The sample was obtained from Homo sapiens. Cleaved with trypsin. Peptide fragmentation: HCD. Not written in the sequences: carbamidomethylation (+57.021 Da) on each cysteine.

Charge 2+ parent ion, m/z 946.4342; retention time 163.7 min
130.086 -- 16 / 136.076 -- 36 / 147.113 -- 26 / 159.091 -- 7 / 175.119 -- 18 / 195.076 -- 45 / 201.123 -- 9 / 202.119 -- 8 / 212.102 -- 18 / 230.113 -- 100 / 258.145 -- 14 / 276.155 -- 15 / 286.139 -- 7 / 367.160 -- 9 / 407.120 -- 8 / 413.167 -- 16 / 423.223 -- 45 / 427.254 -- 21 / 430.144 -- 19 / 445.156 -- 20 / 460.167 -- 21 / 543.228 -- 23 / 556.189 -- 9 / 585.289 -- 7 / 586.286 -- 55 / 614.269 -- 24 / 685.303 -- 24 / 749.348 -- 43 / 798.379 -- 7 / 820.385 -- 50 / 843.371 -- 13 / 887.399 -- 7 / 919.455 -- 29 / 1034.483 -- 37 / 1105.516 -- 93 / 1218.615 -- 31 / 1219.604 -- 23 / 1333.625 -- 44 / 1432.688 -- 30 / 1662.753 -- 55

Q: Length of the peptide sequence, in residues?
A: Residues: 16.

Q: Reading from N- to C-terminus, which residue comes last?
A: Residue: lysine (K).

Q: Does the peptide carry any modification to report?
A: Yes. To be listed: deamidation on N3.

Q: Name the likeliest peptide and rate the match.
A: TQN(deam)DVDIADVAYYFEK
Confidence: 99%
Competing matches: nothing close

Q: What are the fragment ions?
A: 147.113 (y_1 +K), 276.155 (y_2 +E), 423.223 (y_3 +F), 586.286 (y_4 +Y), 749.348 (y_5 +Y), 820.385 (y_6 +A), 919.455 (y_7 +V), 1034.483 (y_8 +D), 1105.516 (y_9 +A), 1333.625 (y_11 +DI), 1432.688 (y_12 +V), 1662.753 (y_14 +N(deam)D), 230.113 (b_2 +TQ), 460.167 (b_4 +N(deam)D), 130.086 (y_1-NH3), 258.145 (y_2-H2O), 887.399 (y_15-NH3++), 212.102 (b_2-H2O), 202.119 (a_2), 286.139 (ADV internal), 445.156 (N(deam)DVD internal), 136.076 (immonium Y)

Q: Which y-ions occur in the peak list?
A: y1, y2, y3, y4, y5, y6, y7, y8, y9, y11, y12 and y14.